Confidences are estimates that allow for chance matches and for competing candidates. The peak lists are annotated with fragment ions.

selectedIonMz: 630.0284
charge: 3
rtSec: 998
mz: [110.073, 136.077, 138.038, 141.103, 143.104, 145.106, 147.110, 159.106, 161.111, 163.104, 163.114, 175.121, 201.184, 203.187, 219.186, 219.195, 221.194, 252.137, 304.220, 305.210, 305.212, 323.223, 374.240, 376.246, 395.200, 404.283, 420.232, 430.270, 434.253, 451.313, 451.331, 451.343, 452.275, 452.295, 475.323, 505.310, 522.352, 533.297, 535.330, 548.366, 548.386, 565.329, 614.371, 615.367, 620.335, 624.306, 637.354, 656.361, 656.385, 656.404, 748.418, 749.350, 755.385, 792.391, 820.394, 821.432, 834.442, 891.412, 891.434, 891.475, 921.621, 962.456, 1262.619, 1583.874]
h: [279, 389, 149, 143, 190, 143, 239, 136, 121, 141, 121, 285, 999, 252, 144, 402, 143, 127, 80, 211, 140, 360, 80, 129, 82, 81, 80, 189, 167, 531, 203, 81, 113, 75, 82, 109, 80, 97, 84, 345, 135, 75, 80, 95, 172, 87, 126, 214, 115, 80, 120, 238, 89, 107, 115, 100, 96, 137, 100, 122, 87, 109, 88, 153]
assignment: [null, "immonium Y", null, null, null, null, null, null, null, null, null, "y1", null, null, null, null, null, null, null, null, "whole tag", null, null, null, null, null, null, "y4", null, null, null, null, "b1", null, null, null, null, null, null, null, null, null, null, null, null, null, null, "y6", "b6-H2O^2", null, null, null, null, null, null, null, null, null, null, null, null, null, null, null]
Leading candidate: [+304.2054]-FYANK[+304.2054]PELAAR 65%
Precursor neutral mass: 1887.063 Da

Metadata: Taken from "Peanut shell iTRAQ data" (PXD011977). organism=Arachis hypogaea. Conditions of this sample: run type: fraction series; material: shell; extract: high-pH reversed-phase peptide fraction; itraq channels: mixed treatment conditions. Digestion of the proteins employed trypsin. Source instrument: TripleTOF 5600.